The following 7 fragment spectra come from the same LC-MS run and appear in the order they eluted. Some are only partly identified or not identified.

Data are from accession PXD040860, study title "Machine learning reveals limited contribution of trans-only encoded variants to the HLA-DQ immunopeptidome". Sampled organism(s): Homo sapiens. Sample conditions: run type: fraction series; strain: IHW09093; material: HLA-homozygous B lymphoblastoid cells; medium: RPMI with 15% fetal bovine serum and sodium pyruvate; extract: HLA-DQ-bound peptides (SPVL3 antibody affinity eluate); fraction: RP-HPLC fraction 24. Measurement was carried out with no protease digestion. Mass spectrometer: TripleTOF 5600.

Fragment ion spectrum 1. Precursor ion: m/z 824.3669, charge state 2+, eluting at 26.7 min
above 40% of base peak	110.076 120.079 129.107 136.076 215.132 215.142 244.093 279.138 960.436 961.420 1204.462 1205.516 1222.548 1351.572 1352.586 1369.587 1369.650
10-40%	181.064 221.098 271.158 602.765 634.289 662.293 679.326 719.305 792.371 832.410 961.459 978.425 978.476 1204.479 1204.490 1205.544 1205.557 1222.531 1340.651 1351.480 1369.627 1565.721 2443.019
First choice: QDLGQHGLEEDFM(ox)L
Reliability: 0.90
Alternatives: nothing close
Formula: C70H106N18O26S
Explained intensity: 47%
Protein: Serglycin (SRGN, P10124)
Residues whose order the peaks leave open: Q1-D2, L3-H6, G7-E9, E10-D11, M13-L14
Labelled peaks: immonium F (120.079) | b2 (244.093) | y2 (279.138) | b11-H2O++ (602.765) | b6-NH3 (662.293) | b6 (679.326) | b7-NH3 (719.305) | precursor-CH4SO++ (792.371) | b8-NH3 (832.410) | b9-H2O (960.436) | b9-NH3 (961.420) | b9 (978.476) | b11-NH3 (1205.516) | b11 (1222.531) | y12-CH4SO (1340.651) | b12-H2O (1351.572) | b12-NH3 (1352.586) | b12 (1369.587)

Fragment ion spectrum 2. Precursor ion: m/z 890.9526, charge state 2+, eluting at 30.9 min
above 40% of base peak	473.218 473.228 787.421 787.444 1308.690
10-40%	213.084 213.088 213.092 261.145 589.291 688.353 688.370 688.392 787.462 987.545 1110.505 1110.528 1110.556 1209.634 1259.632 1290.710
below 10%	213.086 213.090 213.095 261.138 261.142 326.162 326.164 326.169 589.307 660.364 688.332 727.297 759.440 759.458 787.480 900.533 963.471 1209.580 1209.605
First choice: GTYSLPKSEFVVPDLE
Reliability: 0.90
Alternatives: nothing close
Formula: C82H125N17O27
Explained intensity: 37%
Protein: Ganglioside GM2 activator (GM2A, P17900)
Residues whose order the peaks leave open: G1-L5, P6-E9, P13-D14, L15-E16
Labelled peaks: y2 (261.145) | int. PDL (326.169) | y4 (473.228) | int. PKSEFV (688.370) | b9 (963.471) | b10 (1110.556) | b11 (1209.605) | y11 (1259.632) | b12 (1308.690)

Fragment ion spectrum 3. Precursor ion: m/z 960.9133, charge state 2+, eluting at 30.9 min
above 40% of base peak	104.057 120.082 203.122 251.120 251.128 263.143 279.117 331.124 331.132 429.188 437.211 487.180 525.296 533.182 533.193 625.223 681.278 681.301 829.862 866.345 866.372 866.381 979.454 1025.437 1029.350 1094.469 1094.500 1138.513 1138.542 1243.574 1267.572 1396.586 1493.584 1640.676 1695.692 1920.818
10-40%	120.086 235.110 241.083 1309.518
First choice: SDSQDLGQHGLEEDFML
Reliability: 0.90
Alternatives: nothing close
Formula: C80H121N21O32S
Explained intensity: 28%
Protein: Serglycin (SRGN, P10124)
Residues whose order the peaks leave open: S1-D5, L6-G10, D14-F15, M16-L17
Labelled peaks: immonium F (120.082) | y2 (263.143) | int. DSQ (331.124) | b5 (533.182) | b15++ (829.862) | b10 (1025.437) | b11 (1138.513) | b12 (1267.572) | b13 (1396.586) | b15-H2O (1640.676)

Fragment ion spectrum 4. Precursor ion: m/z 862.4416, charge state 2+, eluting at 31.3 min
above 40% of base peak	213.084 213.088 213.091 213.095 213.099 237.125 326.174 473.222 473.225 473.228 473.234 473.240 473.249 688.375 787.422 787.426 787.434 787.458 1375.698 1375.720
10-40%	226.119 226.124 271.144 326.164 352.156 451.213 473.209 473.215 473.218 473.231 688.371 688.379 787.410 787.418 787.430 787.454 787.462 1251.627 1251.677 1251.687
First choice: TYSLPKSEFVVPDLE
Reliability: 0.60
Alternatives: nothing close
Labelled peaks: a2 (237.125) | b3 (352.156) | y4 (473.225) | b11 (1251.677)

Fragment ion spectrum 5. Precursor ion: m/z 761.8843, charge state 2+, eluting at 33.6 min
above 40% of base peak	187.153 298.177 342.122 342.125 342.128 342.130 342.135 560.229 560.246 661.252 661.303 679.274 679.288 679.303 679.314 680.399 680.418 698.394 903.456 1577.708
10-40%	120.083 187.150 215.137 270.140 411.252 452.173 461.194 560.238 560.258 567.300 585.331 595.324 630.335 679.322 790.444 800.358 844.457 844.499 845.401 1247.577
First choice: TLTISSLQPEDFAT
Reliability: 0.60
Alternatives: nothing close
Labelled peaks: immonium F (120.083) | b2 (215.137) | b3-H2O (298.177) | b4-H2O (411.252) | b6-H2O (585.331) | y6 (679.288)

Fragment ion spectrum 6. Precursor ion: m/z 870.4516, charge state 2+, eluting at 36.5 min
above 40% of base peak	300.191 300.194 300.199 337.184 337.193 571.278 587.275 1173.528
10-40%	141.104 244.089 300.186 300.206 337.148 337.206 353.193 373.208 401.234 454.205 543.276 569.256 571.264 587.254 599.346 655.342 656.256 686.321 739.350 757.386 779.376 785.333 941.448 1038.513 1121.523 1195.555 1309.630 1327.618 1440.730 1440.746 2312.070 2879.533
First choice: VEENVPSSVTDVALPAL
Reliability: 0.90
Alternatives: nothing close
Formula: C76H126N18O28
Explained intensity: 23%
Protein: Transmembrane protein 87A (TMEM87A, Q8NBN3)
Residues whose order the peaks leave open: V1-V5, P6-V9, T10-A13, P15-L17
Labelled peaks: y3 (300.191) | a5 (543.276) | b5 (571.278) | b9 (941.448) | b13-H2O (1309.630) | b13 (1327.618) | b14 (1440.730)

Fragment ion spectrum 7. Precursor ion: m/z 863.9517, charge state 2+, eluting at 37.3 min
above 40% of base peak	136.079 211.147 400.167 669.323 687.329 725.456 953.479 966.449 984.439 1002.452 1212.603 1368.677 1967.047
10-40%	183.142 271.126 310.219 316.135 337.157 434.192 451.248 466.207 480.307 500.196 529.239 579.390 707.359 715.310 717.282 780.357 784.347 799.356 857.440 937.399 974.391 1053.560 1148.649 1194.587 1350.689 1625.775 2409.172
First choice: WEPSSQSTVPIVGIVAG
Reliability: 0.90
Alternatives: nothing close
Formula: C78H123N19O25
Explained intensity: 33%
Protein: HLA class I histocompatibility antigen, B alpha chain (HLA-B, P01889)
Residues whose order the peaks leave open: W1-E2, P3-Q6, S7-V9, P10-I11, V12-G13, I14-G17
Labelled peaks: b2 (316.135) | int. PIVGIV (579.390) | b6 (715.310) | y8 (725.456) | b9-H2O (984.439) | b9 (1002.452) | b11-H2O (1194.587) | b11 (1212.603) | b13-H2O (1350.689) | b13 (1368.677)